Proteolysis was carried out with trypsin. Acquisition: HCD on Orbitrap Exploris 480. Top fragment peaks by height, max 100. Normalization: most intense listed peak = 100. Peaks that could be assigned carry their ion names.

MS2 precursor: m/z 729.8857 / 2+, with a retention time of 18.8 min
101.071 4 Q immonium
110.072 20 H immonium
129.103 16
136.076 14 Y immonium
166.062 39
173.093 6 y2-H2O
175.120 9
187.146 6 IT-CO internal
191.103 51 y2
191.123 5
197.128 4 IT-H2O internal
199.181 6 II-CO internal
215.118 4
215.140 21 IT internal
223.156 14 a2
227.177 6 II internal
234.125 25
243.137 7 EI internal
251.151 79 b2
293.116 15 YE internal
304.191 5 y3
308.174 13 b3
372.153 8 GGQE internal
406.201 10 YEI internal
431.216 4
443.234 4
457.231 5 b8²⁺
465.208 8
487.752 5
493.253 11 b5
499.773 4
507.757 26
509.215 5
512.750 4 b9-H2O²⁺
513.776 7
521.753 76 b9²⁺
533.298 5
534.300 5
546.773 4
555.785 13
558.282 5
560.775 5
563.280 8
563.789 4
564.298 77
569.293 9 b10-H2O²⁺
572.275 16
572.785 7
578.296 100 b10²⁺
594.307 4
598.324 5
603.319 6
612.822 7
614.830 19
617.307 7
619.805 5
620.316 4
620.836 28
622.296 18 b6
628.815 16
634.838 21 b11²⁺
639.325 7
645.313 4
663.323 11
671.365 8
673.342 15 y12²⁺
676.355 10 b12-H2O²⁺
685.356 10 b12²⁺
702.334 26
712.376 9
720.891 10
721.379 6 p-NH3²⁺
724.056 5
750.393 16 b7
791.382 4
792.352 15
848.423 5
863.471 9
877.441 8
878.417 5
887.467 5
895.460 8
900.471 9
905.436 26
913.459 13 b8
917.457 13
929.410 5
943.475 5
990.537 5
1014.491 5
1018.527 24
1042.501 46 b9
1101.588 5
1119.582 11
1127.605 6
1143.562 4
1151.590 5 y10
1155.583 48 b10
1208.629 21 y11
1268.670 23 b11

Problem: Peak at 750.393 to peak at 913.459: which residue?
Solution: Observed difference: 163.066. Matching residue: tyrosine (Y). Residue mass: 163.063.

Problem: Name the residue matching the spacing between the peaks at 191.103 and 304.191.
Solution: The gap comes to 113.088. The residue that fits is leucine or isoleucine (L/I), residue mass 113.084.

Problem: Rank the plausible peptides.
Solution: IHGGQEKYEIITA 0.99

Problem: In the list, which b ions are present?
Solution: b2, b3, b5, b6, b7, b8, b9, b10, b11 and b12.

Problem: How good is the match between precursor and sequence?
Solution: Referenced to the computed m/z of 729.8830, the error is +3.7 ppm.